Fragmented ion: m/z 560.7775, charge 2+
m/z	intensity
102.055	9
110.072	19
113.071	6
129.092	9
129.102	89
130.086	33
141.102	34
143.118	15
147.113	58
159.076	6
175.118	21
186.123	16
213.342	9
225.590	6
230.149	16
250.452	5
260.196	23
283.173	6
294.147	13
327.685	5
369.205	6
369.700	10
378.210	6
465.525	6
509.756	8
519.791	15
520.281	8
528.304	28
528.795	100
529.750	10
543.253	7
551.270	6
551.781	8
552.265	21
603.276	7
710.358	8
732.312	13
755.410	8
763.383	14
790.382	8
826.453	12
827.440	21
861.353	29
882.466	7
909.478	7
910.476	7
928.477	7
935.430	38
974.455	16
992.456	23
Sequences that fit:
1. K[Carbamidomethyl]GDSSAEELK - 0.60
2. [Carbamidomethyl]-KGDSSAEELK - 0.15
3. KGD[Carbamidomethyl]SSAEELK - 0.10
Too few site-determining ions to place the modification firmly.
Precursor neutral mass: 1119.540 Da
Ion assignments for the first candidate: 129.102 [y1-H2O], 147.113 [y1], 935.430 [y9], 130.086 [y1-NH3], 861.353 [b8], 260.196 [y2], 552.265 [precursor-NH3++], 974.455 [b9], 763.383 [y7], 732.312 [b7], 102.055 [imm E], 551.781 [precursor-H2O++], 603.276 [b6]

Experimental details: The biological material was derived from Mus musculus. Sample conditions: genotype: wild type; material: bladder; extract: integral membrane fraction (carbonate-extracted); time: adult. Digestion protease: trypsin.